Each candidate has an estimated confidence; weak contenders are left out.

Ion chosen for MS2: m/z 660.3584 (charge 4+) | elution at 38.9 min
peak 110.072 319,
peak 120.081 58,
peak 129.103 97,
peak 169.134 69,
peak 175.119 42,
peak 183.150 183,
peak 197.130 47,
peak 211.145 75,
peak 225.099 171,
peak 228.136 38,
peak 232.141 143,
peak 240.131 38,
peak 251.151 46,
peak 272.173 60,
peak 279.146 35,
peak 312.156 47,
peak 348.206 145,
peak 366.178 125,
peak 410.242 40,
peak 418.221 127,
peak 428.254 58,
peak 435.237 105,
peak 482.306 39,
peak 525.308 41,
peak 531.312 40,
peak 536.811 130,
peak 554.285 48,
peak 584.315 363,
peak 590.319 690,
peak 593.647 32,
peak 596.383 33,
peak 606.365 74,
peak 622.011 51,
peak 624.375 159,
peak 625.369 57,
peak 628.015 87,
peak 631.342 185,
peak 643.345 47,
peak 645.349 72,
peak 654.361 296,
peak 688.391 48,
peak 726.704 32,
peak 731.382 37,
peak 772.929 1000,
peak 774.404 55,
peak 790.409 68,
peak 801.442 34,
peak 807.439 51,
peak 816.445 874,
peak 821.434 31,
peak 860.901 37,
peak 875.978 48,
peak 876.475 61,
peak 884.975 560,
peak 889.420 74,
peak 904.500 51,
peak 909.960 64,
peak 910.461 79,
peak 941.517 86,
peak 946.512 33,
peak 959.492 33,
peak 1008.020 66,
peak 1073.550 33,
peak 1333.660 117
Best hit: EKGIPVPVDLEKPFSIDENLWGR (firm)
PTMs: none; Molecular formula: C121H188N30O36; Calculated mass: 2637.3803 Da; Precursor mass error: +9.2 ppm; Share of listed intensity explained: 16%; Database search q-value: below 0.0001; Protein: Argininosuccinate synthase (argG, P61527); Position in protein: 161-183; Observed mass: 2637.404 Da
Identified fragments:
| m/z | ion |
|---|---|
| 624.375 | b6+ |
| 232.141 | y2+ |
| 418.221 | y3+ |
| 1333.660 | y11+ |
| 910.461 | y15++ isotope |
| 889.420 | y7+ |
| 606.365 | b6-H2O+ |
| 645.349 | y5+ |
| 1008.020 | y17++ |
| 909.960 | y15++ |
| 120.081 | imm(F) |
| 428.254 | b4+ |
| 175.119 | y1+ |
| 525.308 | b5+ |
| 410.242 | b4-H2O+ |
| 731.382 | y12++ |
| 959.492 | y16++ |
| 596.383 | a6+ |

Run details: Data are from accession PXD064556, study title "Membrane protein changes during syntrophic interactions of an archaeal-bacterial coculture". Organisms in this study: Nitratidesulfovibrio vulgaris str. Hildenborough and Methanococcus maripaludis S2. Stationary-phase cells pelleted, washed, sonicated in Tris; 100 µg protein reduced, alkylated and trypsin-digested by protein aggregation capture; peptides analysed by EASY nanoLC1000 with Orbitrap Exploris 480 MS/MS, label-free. Experimental condition: material: whole cells; medium: CCMA medium, anaerobic, 37 °C; time: stationary phase. The proteins had been digested by trypsin. MS/MS on Orbitrap Exploris 480, fragmentation by HCD.